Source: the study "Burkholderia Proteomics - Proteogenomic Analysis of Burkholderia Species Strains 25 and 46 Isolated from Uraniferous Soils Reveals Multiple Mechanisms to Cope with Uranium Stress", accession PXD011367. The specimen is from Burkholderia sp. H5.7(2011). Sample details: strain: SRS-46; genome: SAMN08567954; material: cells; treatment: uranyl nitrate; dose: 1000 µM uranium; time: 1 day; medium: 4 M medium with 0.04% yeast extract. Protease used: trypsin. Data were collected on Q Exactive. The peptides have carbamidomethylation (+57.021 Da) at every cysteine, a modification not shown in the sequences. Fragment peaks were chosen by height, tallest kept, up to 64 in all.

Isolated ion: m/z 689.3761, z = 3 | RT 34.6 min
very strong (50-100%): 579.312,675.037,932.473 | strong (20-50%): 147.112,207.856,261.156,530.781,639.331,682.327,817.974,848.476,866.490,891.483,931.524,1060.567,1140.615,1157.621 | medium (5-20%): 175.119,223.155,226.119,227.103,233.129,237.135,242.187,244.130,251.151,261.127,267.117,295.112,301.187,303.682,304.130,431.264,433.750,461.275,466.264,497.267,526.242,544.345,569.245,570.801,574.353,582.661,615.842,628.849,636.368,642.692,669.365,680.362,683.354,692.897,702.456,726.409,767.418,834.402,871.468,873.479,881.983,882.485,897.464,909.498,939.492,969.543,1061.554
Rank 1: [Carbamyl]-PYQHIKVPEGGDKITVNK
Probability: 0.75
Observed mass: 2065.106 Da
Peaks accounted for: y11^2 at 579.312 | y11 at 1157.621 | y2 at 261.156 | y9 at 931.524 | y10^2 at 530.781 | y1 at 147.112 | b5 at 682.327 | y15^2 at 817.974 | y10 at 1060.567 | b7-H2O at 891.483 | b4 at 569.245 | int(IK) at 242.187 | y4 at 461.275 | int(HI) at 251.151 | y16-NH3^2 at 873.479 | int(PE) at 227.103 | b7 at 909.498 | y9^2 at 466.264 | y5 at 574.353 | y11-NH3^2 at 570.801 | y2-NH3 at 244.130 | b2 at 304.130 | y6 at 702.456 | y13^2 at 692.897 | y16^2 at 881.983 | int(HI-CO) at 223.155 | y17^3 at 642.692 | y12^2 at 628.849